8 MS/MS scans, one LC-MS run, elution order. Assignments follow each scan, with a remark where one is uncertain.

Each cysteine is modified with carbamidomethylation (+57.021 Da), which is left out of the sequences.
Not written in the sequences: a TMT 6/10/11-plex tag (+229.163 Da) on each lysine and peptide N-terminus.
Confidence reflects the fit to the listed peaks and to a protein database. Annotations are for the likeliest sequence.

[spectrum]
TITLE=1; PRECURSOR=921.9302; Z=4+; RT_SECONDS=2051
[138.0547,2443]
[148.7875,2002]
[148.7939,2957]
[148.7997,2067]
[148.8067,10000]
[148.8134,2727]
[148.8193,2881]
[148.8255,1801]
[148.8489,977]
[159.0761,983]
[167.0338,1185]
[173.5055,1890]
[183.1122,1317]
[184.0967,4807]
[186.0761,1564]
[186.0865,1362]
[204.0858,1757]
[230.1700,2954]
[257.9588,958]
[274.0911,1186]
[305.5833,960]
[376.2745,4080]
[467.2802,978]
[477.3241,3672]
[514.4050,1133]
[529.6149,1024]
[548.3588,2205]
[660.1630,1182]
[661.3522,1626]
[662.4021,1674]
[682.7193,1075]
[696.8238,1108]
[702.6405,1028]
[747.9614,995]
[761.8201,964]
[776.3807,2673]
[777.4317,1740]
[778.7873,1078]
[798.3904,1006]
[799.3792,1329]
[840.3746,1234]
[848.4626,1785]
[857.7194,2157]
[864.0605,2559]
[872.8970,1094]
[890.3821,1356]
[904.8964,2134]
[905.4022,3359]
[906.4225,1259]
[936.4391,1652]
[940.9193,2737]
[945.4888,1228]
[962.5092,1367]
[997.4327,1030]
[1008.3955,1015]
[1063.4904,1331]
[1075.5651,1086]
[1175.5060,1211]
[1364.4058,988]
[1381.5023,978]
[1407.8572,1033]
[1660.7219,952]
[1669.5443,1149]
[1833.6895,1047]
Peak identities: 376.2745 (y1 +K) | 477.3241 (y2 +T) | 548.3588 (y3 +A) | 662.4021 (y4 +N) | 777.4317 (y5 +D) | 848.4626 (y6 +A) | 962.5092 (y7 +N) | 799.3792 (b5) | 936.4391 (b6 +H) | 840.3746 (b14^2+) | 904.8964 (b15^2+ +E) | 997.4327 (b17^2+ +AN) | 945.4888 (y7-NH3) | 1175.5060 (b21-H2O^2+) | 230.1700 (whole tag) | 905.4022 (b15^2+ iso1)
Suggested sequence: HETSDHPTEGASNSEANSADTNIQNADNATK
Posterior probability: 0.90
Modifications: only the fixed ones
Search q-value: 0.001
Protein match: Diacylglycerol kinase gamma (DGKG, P49619)
Residues: 85-115
Taxon: Homo sapiens

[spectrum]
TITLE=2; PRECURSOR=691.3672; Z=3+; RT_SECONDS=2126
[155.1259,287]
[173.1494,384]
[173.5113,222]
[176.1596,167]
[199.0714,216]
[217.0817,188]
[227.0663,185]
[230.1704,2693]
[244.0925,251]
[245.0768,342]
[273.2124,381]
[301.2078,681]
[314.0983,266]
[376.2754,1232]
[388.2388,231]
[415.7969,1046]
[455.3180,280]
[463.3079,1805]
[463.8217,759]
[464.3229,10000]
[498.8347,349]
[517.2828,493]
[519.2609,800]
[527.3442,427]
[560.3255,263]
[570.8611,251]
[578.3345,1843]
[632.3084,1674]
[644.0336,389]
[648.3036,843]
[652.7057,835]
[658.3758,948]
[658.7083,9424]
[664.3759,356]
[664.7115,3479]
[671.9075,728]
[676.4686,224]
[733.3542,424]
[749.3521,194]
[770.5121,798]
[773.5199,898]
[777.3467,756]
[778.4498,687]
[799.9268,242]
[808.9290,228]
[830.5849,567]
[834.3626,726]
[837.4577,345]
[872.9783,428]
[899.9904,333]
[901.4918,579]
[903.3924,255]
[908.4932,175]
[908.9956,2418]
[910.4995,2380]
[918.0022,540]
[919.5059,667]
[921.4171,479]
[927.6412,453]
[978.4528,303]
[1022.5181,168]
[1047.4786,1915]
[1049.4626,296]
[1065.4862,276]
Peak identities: 376.2754 (y1 +K) | 830.5849 (y3 +PK) | 415.7969 (y3^2+) | 927.6412 (y4 +P) | 464.3229 (y4^2+) | 301.2078 (b1 +A) | 388.2388 (b2 +S) | 517.2828 (b3 +E) | 632.3084 (b4 +D) | 733.3542 (b5 +T) | 978.4528 (b8 +TSG) | 498.8347 (y5-H3PO4^2+) | 527.3442 (y6-H3PO4^2+) | 570.8611 (y7-H3PO4^2+) | 671.9075 (y9-H3PO4^2+) | 837.4577 (y12-H3PO4^2+) | 1047.4786 (b9-H3PO4) | 799.9268 (b12-H3PO4^2+) | 273.2124 (a1) | 658.7083 (precursor-H3PO4^3+) | 199.0714 (int(SE-H2O)) | 217.0817 (int(SE)) | 227.0663 (int(ED-H2O)) | 245.0768 (int(ED)) | 455.3180 (int(PK)) | 230.1704 (whole tag)
Suggested sequence: ASEDTTSGS(ph)PPKK
Posterior probability: 0.99
Modifications: phosphorylation on S9
Protein match: Apoptosis inhibitor 5 (API5, Q9BZZ5)
Residues: 456-468
Taxon: Homo sapiens

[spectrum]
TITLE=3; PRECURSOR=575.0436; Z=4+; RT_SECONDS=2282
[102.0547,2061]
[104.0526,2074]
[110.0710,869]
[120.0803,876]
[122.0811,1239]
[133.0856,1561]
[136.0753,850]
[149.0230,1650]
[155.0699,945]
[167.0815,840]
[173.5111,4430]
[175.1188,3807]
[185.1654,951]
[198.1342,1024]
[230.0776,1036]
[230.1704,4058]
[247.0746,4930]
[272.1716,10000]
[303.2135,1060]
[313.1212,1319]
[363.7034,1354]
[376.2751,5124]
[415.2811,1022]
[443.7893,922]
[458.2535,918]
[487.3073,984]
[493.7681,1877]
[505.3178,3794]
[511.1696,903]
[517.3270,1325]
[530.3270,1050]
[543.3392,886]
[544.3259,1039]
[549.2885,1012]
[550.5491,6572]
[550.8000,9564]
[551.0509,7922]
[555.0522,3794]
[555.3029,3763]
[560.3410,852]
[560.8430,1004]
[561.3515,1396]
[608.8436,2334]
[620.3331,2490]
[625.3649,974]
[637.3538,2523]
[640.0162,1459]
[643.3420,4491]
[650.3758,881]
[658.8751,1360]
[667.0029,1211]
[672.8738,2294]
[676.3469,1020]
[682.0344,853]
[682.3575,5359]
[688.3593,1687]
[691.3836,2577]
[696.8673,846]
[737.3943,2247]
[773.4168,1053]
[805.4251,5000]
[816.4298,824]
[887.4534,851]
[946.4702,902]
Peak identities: 175.1188 (y1 +R) | 272.1716 (y2 +P) | 415.2811 (b3^2+ +IKE) | 544.3259 (b5^2+ +EE) | 608.8436 (b6^2+ +E) | 637.3538 (b7^2+ +G) | 672.8738 (b8^2+ +A) | 737.3943 (b9^2+ +E) | 816.4298 (b11^2+ +AS) | 620.3331 (b13^3+ +AR) | 363.7034 (y7-H3PO4^2+) | 550.5491 (precursor-H3PO4^4+) | 102.0547 (Imm-E) | 230.1704 (whole tag) | 550.8000 (precursor-H3PO4^4+ iso1) | 551.0509 (precursor-H3PO4^4+ iso2)
Suggested sequence: IKEEEEGAEASARS(ph)PR
Posterior probability: 0.90
Also possible: IKEEEEGAEAS(ph)ARSPR (0.05)
Modifications: phosphorylation on S14
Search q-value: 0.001
Protein match: Progesterone receptor (PGR, P06401)
Residues: 387-402
Taxon: Homo sapiens

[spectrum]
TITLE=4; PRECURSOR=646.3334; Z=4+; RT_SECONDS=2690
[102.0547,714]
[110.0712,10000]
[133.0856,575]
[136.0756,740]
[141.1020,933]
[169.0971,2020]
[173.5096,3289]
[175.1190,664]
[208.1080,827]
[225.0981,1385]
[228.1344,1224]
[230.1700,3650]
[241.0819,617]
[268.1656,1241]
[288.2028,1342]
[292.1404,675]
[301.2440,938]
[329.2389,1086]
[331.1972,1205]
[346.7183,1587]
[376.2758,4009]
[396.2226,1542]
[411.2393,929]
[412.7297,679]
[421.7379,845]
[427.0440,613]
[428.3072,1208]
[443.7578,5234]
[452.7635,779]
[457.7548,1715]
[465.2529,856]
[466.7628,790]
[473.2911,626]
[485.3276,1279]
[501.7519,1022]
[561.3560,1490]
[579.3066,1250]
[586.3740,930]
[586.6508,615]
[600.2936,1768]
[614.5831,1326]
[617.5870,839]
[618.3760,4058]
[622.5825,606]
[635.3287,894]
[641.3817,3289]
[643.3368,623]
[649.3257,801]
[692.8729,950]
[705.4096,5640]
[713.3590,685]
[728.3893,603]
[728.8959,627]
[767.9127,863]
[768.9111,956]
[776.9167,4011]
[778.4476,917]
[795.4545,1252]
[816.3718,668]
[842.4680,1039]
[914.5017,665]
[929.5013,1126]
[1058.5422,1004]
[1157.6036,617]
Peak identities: 376.2758 (y1 +K) | 561.3560 (y3 +GQ) | 618.3760 (y4 +G) | 705.4096 (y5 +S) | 842.4680 (y6 +H) | 421.7379 (y6^2+) | 929.5013 (y7 +S) | 465.2529 (y7^2+) | 1058.5422 (y8 +E) | 1157.6036 (y9 +V) | 579.3066 (y9^2+) | 643.3368 (y10^2+ +Q) | 692.8729 (y11^2+ +V) | 728.3893 (y12^2+ +A) | 776.9167 (y13^2+ +P) | 329.2389 (b1 +V) | 428.3072 (b2 +V) | 485.3276 (b3 +G) | 649.3257 (b11^2+) | 713.3590 (b12^2+ +Q) | 412.7297 (y6-H2O^2+) | 767.9127 (y13-H2O^2+) | 641.3817 (b5-H3PO4) | 795.4545 (b7-H3PO4) | 466.7628 (b8-H3PO4^2+) | 301.2440 (a1) | 141.1020 (int(PA-CO)) | 169.0971 (int(PA)) | 225.0981 (int(SH)) | 228.1344 (int(VQ)) | 268.1656 (int(PAV)) | 292.1404 (int(PGH)) | 396.2226 (int(PAVQ)) | 102.0547 (Imm-E) | 110.0712 (Imm-H) | 230.1700 (whole tag) | 728.8959 (y12^2+ iso1)
Suggested sequence: VVGSS(ph)PGHPAVQVESHSGGQK
Posterior probability: 0.75
Also possible: VVGS(ph)SPGHPAVQVESHSGGQK (0.20)
Protein match: BRD4-interacting chromatin-remodeling complex-associated protein-like (BICRAL, Q6AI39)
Residues: 671-691
Taxon: Homo sapiens

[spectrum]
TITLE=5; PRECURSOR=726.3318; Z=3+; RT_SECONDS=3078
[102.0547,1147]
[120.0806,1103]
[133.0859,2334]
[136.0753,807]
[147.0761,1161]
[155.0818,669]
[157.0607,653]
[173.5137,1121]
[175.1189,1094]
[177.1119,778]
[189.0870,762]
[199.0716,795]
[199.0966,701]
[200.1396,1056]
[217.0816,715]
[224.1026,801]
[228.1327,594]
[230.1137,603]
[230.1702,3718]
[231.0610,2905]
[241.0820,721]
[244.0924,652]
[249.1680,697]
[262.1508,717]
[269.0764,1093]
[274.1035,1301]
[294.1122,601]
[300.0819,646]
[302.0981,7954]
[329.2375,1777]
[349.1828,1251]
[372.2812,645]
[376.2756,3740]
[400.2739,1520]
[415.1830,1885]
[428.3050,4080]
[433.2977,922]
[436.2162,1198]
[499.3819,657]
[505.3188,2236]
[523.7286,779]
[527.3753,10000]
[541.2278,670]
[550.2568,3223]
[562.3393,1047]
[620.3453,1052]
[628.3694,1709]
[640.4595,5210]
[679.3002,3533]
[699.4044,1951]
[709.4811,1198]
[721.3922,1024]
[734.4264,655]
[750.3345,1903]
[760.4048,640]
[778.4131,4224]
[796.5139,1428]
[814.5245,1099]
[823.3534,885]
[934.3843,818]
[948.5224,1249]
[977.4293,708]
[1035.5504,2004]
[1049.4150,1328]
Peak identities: 175.1189 (y1 +R) | 262.1508 (y2 +S) | 349.1828 (y3 +S) | 436.2162 (y4 +S) | 550.2568 (y5 +N) | 679.3002 (y6 +E) | 750.3345 (y7 +A) | 329.2375 (b1 +V) | 428.3050 (b2 +V) | 527.3753 (b3 +V) | 640.4595 (b4 +I) | 814.5245 (b6 +SS) | 934.3843 (y9-H3PO4) | 1049.4150 (y10-H3PO4) | 709.4811 (b5-H2O) | 796.5139 (b6-H2O) | 499.3819 (a3) | 102.0547 (Imm-E) | 230.1702 (whole tag)
Suggested sequence: VVVISSSEDS(ph)DAENSSSR
Posterior probability: 0.95
Modifications: phosphorylation on S10
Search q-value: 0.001
Protein match: Protein PML (PML, P29590)
Residues: 556-573
Taxon: Homo sapiens

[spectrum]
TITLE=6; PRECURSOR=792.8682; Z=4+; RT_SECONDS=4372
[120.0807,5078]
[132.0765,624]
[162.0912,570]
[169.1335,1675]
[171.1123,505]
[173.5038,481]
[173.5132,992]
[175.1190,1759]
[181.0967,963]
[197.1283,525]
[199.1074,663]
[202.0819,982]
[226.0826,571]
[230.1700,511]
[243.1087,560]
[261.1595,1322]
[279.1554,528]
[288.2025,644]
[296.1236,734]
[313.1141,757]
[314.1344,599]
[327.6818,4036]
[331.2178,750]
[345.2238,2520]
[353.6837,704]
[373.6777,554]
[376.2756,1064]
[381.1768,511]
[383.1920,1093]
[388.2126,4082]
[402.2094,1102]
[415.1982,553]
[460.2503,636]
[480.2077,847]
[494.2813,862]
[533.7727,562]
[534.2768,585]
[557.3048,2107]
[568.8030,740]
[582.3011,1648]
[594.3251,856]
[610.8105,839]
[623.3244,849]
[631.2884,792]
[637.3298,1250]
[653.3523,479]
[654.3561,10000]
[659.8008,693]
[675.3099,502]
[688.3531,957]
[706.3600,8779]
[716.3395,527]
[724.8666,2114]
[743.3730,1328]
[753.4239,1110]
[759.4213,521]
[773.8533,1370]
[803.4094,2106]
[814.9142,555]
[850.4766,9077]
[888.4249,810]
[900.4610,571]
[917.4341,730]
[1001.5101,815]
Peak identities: 175.1190 (y1 +R) | 345.2238 (y3 +AV) | 460.2503 (y4 +D) | 557.3048 (y5 +P) | 279.1554 (y5^2+) | 654.3561 (y6 +P) | 327.6818 (y6^2+) | 753.4239 (y7 +V) | 850.4766 (y8 +P) | 331.2178 (b1 +T) | 494.2813 (b2 +Y) | 623.3244 (b3 +E) | 637.3298 (y6-NH3) | 706.3600 (b4-H3PO4) | 803.4094 (b5-H3PO4) | 900.4610 (b6-H3PO4) | 169.1335 (int(PV-CO)) | 171.1123 (int(GL)) | 181.0967 (int(PT-H2O)) | 197.1283 (int(PV)) | 199.1074 (int(PT)) | 202.0819 (int(SN)) | 243.1087 (int(NQ)) | 296.1236 (int(DPT-H2O)) | 314.1344 (int(DPT)) | 381.1768 (int(PPDA)) | 383.1920 (int(PGLD)) | 675.3099 (int(PTFSNQ)) | 120.0807 (Imm-F) | 230.1700 (whole tag)
Suggested sequence: TYET(ph)PPPS(ph)PGLDPTFSNQPVPPDAVR
Posterior probability: 0.99
Modifications: phosphorylation on T4 and phosphorylation on S8
Protein match: MAGUK p55 subfamily member 2 (MPP2, Q14168)
Residues: 138-163
Taxon: Homo sapiens

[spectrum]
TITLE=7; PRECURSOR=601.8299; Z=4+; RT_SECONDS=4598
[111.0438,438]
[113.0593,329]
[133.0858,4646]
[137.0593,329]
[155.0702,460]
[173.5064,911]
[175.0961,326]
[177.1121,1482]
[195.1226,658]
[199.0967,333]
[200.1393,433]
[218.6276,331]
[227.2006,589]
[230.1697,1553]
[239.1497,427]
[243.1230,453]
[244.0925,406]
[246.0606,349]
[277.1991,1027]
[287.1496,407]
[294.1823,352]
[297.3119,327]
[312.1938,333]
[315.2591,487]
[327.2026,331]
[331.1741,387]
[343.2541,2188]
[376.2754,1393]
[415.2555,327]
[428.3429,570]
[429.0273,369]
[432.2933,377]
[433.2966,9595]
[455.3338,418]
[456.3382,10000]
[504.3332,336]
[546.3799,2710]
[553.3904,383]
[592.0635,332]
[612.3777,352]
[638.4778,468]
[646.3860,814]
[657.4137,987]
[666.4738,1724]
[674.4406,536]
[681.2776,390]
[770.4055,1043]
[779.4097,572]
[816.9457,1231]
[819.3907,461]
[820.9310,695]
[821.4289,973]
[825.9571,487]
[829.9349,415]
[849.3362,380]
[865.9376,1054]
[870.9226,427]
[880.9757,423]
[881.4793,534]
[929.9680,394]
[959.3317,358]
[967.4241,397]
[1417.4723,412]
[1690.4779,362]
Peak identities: 376.2754 (y1 +K) | 433.2966 (y2 +G) | 546.3799 (y3 +L) | 674.4406 (y4 +Q) | 819.3907 (y13^2+) | 343.2541 (b1 +L) | 456.3382 (b2 +I) | 553.3904 (b3 +P) | 666.4738 (b4 +I) | 865.9376 (b14^2+) | 929.9680 (b15^2+ +Q) | 657.4137 (y4-NH3) | 770.4055 (y13-H3PO4^2+) | 820.9310 (y14-H3PO4^2+) | 646.3860 (b11-H3PO4^2+) | 816.9457 (b14-H3PO4^2+) | 880.9757 (b15-H3PO4^2+) | 315.2591 (a1) | 428.3429 (a2) | 638.4778 (a4) | 244.0925 (int(DQ)) | 294.1823 (int(PIT-H2O)) | 312.1938 (int(PIT)) | 230.1697 (whole tag) | 821.4289 (y14-H3PO4^2+ iso1) | 881.4793 (b15-H3PO4^2+ iso1)
Suggested sequence: LIPITGGNARS(ph)PEDQLGK
Posterior probability: 0.98
Modifications: phosphorylation on S11
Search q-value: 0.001
Protein match: Protein TASOR (TASOR, Q9UK61)
Residues: 917-934
Taxon: Homo sapiens

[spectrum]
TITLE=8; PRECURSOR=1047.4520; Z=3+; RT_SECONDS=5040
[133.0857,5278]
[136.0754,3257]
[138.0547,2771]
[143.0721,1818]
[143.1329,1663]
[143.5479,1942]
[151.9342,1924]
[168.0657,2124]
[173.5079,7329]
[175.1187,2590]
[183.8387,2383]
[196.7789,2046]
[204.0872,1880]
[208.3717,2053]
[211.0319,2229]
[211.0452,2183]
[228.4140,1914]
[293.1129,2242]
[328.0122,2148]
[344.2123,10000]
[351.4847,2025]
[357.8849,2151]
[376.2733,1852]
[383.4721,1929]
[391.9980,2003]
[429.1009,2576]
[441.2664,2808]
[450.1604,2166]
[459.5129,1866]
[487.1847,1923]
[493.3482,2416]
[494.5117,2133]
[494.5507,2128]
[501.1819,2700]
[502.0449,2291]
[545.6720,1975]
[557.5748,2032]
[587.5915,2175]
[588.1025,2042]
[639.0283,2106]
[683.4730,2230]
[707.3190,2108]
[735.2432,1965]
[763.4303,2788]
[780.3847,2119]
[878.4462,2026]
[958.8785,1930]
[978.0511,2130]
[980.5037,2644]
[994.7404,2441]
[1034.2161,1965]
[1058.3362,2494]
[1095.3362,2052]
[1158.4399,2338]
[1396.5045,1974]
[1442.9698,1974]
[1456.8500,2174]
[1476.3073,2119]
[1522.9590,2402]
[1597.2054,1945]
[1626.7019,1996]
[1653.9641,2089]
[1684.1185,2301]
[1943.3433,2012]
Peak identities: 175.1187 (y1 +R) | 980.5037 (y8) | 344.2123 (b1 +N) | 441.2664 (b2 +P) | 763.4303 (b5 +PPQ) | 136.0754 (Imm-Y)
Suggested sequence: NPPPQDY(ph)ESDDDSYEVLDLTEYAR
Posterior probability: 0.40
Also possible: NPPPQDYESDDDSY(ph)EVLDLTEYAR (0.35); NPPPQDYES(ph)DDDSYEVLDLTEYAR (0.10); NPPPQDYESDDDS(ph)YEVLDLTEYAR (0.05)
Protein match: FUN14 domain-containing protein 1 (FUNDC1, Q8IVP5)
Residues: 5-28
Taxon: Homo sapiens

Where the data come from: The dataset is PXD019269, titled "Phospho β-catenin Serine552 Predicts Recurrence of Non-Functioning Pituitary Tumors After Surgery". Taxon: Homo sapiens. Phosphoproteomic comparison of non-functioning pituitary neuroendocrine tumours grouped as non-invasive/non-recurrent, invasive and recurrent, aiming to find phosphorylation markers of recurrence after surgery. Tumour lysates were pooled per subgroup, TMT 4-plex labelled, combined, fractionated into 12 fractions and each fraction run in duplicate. The sample: material: pituitary tumour tissue; clinical group: non-functioning pituitary tumour; extract: TiO2 phosphopeptide enrichment; tmt channels: non-invasive/non-recurrent (126), invasive (127, 129), recurrent (130); fraction: bRPLC fraction 2. Protease used: trypsin. Tandem mass spectra were obtained on LTQ Orbitrap by means of HCD fragmentation.